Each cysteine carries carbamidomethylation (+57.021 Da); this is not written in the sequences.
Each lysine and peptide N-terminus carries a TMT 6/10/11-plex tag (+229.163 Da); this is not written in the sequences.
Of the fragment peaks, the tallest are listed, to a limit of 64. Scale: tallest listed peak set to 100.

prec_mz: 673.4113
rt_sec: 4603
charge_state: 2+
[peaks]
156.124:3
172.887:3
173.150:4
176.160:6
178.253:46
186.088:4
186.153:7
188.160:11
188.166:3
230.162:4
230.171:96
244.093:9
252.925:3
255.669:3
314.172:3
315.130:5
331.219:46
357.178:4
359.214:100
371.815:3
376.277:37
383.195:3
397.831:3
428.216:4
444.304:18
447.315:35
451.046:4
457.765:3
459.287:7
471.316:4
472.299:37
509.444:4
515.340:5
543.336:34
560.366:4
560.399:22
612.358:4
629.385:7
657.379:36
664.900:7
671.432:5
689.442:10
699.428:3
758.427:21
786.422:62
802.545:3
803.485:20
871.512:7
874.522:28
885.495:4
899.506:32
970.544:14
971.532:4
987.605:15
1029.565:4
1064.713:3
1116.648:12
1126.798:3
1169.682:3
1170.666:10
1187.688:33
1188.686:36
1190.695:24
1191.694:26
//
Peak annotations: 376.28 [y1 +K], 447.32 [y2 +A], 560.40 [y3 +L], 689.44 [y4 +E], 803.49 [y5 +N], 874.52 [y6 +A], 987.61 [y7 +I], 359.21 [b1 +E], 472.30 [b2 +I], 543.34 [b3 +A], 657.38 [b4 +N], 786.42 [b5 +E], 899.51 [b6 +L], 970.54 [b7 +A], 671.43 [y4-H2O], 331.22 [a1], 444.30 [a2], 515.34 [a3], 629.39 [a4], 758.43 [a5], 871.51 [a6], 664.90 [precursor-NH3 2+], 186.09 [int AN], 244.09 [int NE], 314.17 [int ELA], 315.13 [int ANE], 357.18 [int NEL], 428.22 [int IANE], 230.17 [intact tag]
Call: EIANELAK
Estimated confidence: confident
Not ruled out: -
Modifications: only the fixed ones
Formula: C54[13C]8H106N12[15N]2O18
Calculated mass: 1344.8019 Da
Mass error: +4.6 ppm
Bond coverage: 7 of 7
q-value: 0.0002
Observed mass: 1344.808 Da
Stretches of unproven order: none

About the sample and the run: Origin (species): Desulfitobacterium hafniense DCB-2. Conditions of this sample: strain: DCB-2; material: cells; extract: OFF-Gel peptide fraction; fraction: 02. Digestion enzyme: trypsin. Fragmentation: HCD; instrument: Orbitrap Fusion Lumos.